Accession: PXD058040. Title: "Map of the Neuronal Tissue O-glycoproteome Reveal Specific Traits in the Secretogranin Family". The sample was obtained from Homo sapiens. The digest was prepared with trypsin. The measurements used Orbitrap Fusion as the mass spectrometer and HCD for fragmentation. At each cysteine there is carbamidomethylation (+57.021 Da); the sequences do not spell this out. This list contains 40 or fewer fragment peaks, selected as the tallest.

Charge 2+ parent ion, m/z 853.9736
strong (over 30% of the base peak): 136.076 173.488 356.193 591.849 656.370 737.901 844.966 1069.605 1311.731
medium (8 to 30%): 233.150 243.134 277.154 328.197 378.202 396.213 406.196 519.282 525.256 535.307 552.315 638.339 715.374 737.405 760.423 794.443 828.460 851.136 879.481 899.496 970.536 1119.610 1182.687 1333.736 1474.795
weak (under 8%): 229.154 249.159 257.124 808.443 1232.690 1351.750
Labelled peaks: y2 +LT = 233.15 | y3 +Y = 396.21 | y4 +E = 525.26 | y5 +L = 638.34 | y6 +V = 737.41 | y7 +A = 808.44 | y8 +A = 879.48 | y12 = 1351.75 | b5 = 356.19 | b7 +PV = 552.32 | b8 +Y = 715.37 | b9 +L = 828.46 | b10 +A = 899.50 | b11 +A = 970.54 | b12 +V = 1069.61 | b13 +L = 1182.69 | b14 +E = 1311.73 | b15 +Y = 1474.80 | y3-H2O = 378.20 | y12-H2O = 1333.74 | a5 = 328.20 | precursor-H2O^2 = 844.97 | LE internal = 243.13 | YL-CO internal = 249.16 | GAGA internal = 257.12 | YL internal = 277.15 | LEY internal = 406.20 | LEYL internal = 519.28 | Y immonium = 136.08
Shortlist:
- VGAGAPVYLAAVLEYLT: secure, 99%
Theoretical neutral mass: 1705.9291 Da; Explained intensity: 65%; Backbone bonds with an ion: 10 of 16; Neutral mass: 1705.933 Da